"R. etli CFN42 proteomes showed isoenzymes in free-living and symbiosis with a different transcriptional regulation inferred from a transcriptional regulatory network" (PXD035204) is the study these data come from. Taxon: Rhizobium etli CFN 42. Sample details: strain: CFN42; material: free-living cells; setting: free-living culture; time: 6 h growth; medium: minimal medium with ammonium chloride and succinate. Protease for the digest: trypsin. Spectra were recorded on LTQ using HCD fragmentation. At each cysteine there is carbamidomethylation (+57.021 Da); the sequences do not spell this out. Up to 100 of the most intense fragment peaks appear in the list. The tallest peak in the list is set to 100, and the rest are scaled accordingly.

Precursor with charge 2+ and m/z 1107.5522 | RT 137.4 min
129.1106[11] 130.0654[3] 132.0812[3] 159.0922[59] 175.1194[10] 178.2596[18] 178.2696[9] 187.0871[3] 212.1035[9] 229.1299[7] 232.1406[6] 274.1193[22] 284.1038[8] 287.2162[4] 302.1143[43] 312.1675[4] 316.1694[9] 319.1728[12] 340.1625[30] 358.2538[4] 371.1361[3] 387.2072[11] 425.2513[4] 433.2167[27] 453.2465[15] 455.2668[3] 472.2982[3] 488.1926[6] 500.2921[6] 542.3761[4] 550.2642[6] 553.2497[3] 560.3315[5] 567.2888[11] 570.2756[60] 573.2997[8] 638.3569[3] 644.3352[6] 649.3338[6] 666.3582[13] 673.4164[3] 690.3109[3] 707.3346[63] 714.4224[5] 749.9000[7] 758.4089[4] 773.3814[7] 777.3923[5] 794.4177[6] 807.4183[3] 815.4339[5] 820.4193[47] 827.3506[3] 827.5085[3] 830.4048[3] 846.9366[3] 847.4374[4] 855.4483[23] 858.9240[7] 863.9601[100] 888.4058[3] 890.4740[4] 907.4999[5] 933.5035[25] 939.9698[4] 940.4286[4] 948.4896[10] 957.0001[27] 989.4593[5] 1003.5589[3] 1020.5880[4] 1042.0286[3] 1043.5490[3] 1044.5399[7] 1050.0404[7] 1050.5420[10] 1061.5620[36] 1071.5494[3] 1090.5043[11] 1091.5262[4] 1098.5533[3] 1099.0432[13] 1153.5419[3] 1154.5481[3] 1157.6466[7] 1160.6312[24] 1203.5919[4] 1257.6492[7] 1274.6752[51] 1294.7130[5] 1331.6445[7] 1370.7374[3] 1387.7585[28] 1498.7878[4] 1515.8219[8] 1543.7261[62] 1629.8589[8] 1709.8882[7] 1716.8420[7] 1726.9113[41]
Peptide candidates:
1. DWWPNQLNVQILHHNSGR	0.99
Modifications: none; Elemental formula: C99H144N32O27; Precursor error: +0.9 ppm; Share of listed intensity explained: 73%; Cleavages seen: 17 of 17; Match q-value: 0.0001; Protein: Catalase-peroxidase (katG, Q2JZT8); Position in protein: 26-43; Stretches of unproven order: none
Peaks accounted for: 159.0922 is imm W, 175.1194 is y1, 212.1035 is internal PN, 232.1406 is y2, 274.1193 is a2, 284.1038 is b2-H2O, 302.1143 is b2, 319.1728 is y3, 340.1625 is internal PNQ, 433.2167 is y4, 453.2465 is internal PNQL, 488.1926 is b3, 553.2497 is y5-NH3, 567.2888 is internal PNQLN, 570.2756 is y5, 666.3582 is internal PNQLNV, 690.3109 is y6-NH3, 707.3346 is y6, 749.9000 is y13-NH3++, 758.4089 is y13++, 815.4339 is y14++, 820.4193 is y7, 827.3506 is b6, 855.4483 is y15-NH3++, 863.9601 is y15++, 933.5035 is y8, 940.4286 is b7, 948.4896 is y16-NH3++, 957.0001 is y16++, 1043.5490 is y9-H2O, 1044.5399 is y9-NH3, 1050.0404 is y17++, 1050.5420 is y17++ isotope, 1061.5620 is y9, 1098.5533 is precursor-H2O++, 1099.0432 is precursor-NH3++, 1153.5419 is b9, 1154.5481 is b9 isotope, 1160.6312 is y10, 1257.6492 is y11-NH3, 1274.6752 is y11, 1370.7374 is y12-NH3, 1387.7585 is y12, 1498.7878 is y13-NH3, 1515.8219 is y13, 1629.8589 is y14, 1709.8882 is y15-NH3, 1726.9113 is y15